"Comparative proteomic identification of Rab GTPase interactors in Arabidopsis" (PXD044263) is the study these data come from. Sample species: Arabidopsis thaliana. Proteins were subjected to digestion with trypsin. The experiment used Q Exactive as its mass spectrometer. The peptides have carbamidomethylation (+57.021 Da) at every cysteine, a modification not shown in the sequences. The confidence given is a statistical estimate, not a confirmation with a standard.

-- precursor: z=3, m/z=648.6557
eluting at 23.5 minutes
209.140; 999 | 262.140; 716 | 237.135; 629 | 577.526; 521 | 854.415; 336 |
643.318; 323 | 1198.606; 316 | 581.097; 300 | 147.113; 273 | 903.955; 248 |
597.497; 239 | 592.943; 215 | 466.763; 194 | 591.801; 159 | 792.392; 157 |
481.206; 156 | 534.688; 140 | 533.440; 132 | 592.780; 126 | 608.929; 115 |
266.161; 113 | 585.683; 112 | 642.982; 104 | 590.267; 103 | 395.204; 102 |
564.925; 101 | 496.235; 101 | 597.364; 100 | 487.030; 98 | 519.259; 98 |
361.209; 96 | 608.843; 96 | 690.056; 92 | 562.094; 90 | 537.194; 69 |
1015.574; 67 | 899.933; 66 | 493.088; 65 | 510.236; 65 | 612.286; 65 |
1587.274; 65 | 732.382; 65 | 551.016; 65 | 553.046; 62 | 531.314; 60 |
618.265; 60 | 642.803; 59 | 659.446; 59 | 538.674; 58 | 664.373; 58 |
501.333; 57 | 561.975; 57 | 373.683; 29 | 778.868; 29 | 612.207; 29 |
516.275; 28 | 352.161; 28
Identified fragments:
* 147.113 = y1
* 209.140 = a2
* 237.135 = b2
* 262.140 = y2
* 266.161 = y5^2
* 352.161 = b3
* 361.209 = y3
* 373.683 = b6^2
* 395.204 = int(EHK)
* 481.206 = b4
* 510.236 = b9^2
* 531.314 = y5
* 590.267 = a5
* 618.265 = b5
* 642.803 = b11^2
* 642.982 = parent-NH3^3
* 732.382 = y13^2
* 792.392 = b14^2
* 854.415 = y15^2
* 903.955 = y16^2
* 1198.606 = y11
Match: HVDEHKSGEHKEGIVDK - high
Modifications: none; Elemental formula: C82H130N26O29; Calculated mass: 1942.9497 Da; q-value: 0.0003; Protein match: Dehydrin HIRD11 (HIRD11, Q9SLJ2); Protein's organism: Arabidopsis thaliana